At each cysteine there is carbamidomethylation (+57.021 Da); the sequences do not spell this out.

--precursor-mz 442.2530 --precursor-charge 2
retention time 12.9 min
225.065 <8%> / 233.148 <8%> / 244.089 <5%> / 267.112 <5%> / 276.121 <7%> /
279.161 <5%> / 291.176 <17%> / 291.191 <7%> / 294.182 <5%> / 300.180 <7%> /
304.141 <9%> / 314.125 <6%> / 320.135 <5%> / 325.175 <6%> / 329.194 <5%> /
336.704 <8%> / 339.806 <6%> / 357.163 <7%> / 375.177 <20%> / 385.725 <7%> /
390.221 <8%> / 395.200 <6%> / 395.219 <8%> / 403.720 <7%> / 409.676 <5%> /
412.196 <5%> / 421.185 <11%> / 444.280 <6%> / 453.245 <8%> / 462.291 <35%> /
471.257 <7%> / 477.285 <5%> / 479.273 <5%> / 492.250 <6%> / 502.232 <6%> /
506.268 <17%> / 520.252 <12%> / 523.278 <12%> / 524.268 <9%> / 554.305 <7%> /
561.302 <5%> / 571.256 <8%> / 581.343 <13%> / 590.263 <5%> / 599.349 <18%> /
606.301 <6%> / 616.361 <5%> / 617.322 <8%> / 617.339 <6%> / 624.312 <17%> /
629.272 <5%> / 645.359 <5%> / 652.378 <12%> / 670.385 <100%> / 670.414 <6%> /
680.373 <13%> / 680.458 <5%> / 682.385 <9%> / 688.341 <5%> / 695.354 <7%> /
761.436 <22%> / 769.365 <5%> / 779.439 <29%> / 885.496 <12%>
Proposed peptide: NVAHTTLK
P(correct): 99%
Lower-ranked matches: -
Modifications: none | Molecular formula: C38H66N12O12 | Error: -1.0 ppm | Backbone bonds with an ion: 4 of 7 | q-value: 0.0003 | Protein's organism: Caulobacter vibrioides | Measured neutral mass: 882.491 Da | Order not shown by the fragments: N1-V2, L7-K8
Explained peaks:
mz,ion
291.176,y5-H2O^2+
300.180,y5^2+
304.141,b6-NH3^2+
444.280,y4-H2O
453.245,int HTTL
462.291,y4
581.343,y5-H2O
599.349,y5
606.301,b6-H2O
624.312,b6
652.378,y6-H2O
670.385,y6

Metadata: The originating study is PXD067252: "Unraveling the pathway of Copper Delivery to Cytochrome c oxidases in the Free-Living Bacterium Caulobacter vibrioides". Origin (species): Caulobacter vibrioides NA1000. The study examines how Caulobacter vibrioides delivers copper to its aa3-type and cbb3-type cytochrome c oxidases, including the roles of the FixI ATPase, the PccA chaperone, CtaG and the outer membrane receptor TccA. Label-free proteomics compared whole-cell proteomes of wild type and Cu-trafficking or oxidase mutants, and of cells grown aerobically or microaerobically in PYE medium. Sample conditions: strain: NA1000; material: whole cells. enzyme=trypsin. Instrument | timsTOF Pro.